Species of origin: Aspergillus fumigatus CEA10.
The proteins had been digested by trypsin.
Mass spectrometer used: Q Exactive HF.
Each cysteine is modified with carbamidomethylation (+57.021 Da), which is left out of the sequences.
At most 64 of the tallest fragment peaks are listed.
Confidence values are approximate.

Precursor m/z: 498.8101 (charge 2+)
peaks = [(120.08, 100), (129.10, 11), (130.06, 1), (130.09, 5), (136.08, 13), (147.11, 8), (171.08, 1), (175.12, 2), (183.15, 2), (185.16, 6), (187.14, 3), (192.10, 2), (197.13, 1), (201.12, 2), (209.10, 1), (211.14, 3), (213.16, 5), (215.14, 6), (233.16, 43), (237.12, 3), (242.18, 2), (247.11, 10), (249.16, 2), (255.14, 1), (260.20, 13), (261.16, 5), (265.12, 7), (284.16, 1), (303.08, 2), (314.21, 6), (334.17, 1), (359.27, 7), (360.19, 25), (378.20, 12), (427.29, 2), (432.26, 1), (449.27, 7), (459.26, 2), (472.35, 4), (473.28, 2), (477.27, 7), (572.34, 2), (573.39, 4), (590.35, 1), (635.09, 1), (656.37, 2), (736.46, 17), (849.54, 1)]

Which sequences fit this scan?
{"FIYTLVLK": "99%"}

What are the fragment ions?
120.08 (immonium F), 129.10 (y1-H2O), 130.09 (y1-NH3), 136.08 (immonium Y), 147.11 (y1), 185.16 (internal LV-CO), 187.14 (internal TL-CO), 197.13 (internal TL-H2O), 213.16 (internal LV), 215.14 (internal TL), 233.16 (a2), 237.12 (internal YT-CO), 242.18 (y2-H2O), 247.11 (internal YT-H2O), 260.20 (y2), 261.16 (b2), 265.12 (internal YT), 314.21 (internal TLV), 359.27 (y3), 360.19 (internal IYT-H2O), 378.20 (internal IYT), 427.29 (internal TLVL), 472.35 (y4), 477.27 (internal YTLV), 573.39 (y5), 736.46 (y6), 849.54 (y7)